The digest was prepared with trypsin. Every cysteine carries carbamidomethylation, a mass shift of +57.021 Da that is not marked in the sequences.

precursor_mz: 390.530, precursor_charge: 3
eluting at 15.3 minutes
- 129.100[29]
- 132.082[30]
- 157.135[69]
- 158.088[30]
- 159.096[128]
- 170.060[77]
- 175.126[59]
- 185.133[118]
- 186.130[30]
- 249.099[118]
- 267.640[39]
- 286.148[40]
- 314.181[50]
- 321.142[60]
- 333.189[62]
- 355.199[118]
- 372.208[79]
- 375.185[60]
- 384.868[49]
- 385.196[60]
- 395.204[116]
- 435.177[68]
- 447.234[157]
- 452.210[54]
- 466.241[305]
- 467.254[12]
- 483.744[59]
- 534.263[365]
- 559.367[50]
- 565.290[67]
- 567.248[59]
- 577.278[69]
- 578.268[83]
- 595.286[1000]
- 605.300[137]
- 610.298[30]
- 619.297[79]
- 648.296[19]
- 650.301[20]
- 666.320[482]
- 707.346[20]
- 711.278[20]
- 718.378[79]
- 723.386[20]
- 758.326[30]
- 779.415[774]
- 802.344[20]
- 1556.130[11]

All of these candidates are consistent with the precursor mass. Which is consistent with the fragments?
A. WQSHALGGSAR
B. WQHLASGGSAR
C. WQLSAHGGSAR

Answer B: WQHLASGGSAR.

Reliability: very high, 99%
Peak identities: 534.26 -> y6; 447.23 -> y5; 605.30 -> y7; 718.38 -> y8; 619.30 -> b5-NH3; 435.18 -> b3-NH3; 565.29 -> b4; 333.19 -> y3; 483.74 -> y10-NH3²⁺; 452.21 -> b3; 267.64 -> y6²⁺